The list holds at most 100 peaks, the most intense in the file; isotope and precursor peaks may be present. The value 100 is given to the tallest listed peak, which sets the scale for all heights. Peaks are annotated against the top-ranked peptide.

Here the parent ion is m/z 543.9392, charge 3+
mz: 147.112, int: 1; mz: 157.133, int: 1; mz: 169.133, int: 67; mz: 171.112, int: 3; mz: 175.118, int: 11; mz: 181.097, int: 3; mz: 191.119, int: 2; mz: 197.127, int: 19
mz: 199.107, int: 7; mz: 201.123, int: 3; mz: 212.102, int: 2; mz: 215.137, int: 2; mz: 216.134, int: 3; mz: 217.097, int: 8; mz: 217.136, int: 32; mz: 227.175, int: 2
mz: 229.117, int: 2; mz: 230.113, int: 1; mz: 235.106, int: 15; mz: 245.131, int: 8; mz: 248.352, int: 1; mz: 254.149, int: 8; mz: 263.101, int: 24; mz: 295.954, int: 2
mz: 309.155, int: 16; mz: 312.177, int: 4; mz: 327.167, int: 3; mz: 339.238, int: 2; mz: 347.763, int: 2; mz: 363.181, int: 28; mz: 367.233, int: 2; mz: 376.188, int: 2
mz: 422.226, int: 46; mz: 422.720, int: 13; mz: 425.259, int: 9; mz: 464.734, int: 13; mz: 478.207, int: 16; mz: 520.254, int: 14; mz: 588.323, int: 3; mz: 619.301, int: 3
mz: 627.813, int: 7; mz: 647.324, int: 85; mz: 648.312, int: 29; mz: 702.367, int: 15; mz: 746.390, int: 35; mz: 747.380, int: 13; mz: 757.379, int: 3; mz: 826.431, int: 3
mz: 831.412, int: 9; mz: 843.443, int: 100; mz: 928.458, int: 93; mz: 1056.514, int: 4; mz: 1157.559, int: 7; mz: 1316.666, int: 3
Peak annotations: [(175.118, "y1 +R"), (312.177, "y2 +H"), (425.259, "y3 +L"), (588.323, "y4 +Y"), (702.367, "y5 +N"), (831.412, "y6 +E"), (928.458, "y7 +P"), (464.734, "y7 2+"), (1056.514, "y8 +Q"), (1157.559, "y9 +T"), (627.813, "y10 2+ +P"), (263.101, "b2 +FD"), (376.188, "b3 +L"), (520.254, "y8-NH3 2+"), (619.301, "y10-NH3 2+"), (235.106, "a2"), (309.155, "internal PTQ-H2O"), (327.167, "internal PTQ")]
Shortlist:
#1 FDLPTQPENYLHR [99%]
Molecular formula: C74H108N20O22
Precursor error: +0.7 ppm
Matched intensity: 31%
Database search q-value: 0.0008
Specificity: one end was not made by the enzyme

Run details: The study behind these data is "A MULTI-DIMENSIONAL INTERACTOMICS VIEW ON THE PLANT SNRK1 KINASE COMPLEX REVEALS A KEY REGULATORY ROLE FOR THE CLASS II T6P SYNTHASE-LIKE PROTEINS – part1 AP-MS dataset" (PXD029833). Material from Arabidopsis thaliana was analysed. Cleaved with trypsin.